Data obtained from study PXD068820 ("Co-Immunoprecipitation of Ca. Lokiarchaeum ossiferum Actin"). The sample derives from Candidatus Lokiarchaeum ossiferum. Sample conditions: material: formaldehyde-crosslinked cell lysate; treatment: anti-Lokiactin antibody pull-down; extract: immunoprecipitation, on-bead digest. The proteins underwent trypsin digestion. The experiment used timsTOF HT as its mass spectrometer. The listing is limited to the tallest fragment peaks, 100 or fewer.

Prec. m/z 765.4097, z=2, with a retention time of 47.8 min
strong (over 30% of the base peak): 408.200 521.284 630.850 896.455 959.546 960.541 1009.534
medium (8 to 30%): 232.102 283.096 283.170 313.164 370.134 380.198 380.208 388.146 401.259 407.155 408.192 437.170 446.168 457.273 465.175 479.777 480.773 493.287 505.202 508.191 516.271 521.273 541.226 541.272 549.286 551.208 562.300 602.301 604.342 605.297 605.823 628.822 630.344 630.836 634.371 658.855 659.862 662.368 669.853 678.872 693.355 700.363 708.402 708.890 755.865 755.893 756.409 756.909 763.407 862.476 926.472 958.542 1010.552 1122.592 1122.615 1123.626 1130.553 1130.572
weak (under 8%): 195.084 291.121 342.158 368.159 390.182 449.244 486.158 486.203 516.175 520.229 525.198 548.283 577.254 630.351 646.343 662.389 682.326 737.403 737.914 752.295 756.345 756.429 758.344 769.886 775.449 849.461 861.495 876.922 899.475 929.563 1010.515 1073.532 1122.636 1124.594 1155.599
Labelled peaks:
368.159 internal YFG
390.182 b5-H2O+
408.200 b5+
457.273 y5+
493.287 a6+
521.284 b6+
604.342 y6+
605.297 b12-H2O++
630.344 y11++
634.371 b7+
658.855 y12++
756.409 precursor-H2O++
756.909 precursor-NH3++
763.407 b8+
896.455 y8+
926.472 b9+
1009.534 y9+
1073.532 b10+
1122.615 y10+
1123.626 y10+ isotope
1130.572 b11+
Likeliest peptide: GGVGHILEYFGPGVK, probability 99%
Mods: none; Calculated monoisotopic mass: 1528.8038 Da; Share of listed intensity explained: 32%; Bond coverage: 9 of 14; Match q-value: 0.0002; Protein match: 3-isopropylmalate dehydratase large subunit (NEF87_000074, A0ABY6HMI2); Protein's organism: Candidatus Lokiarchaeum; Residues the ladder does not order: G1-V3, P12-K15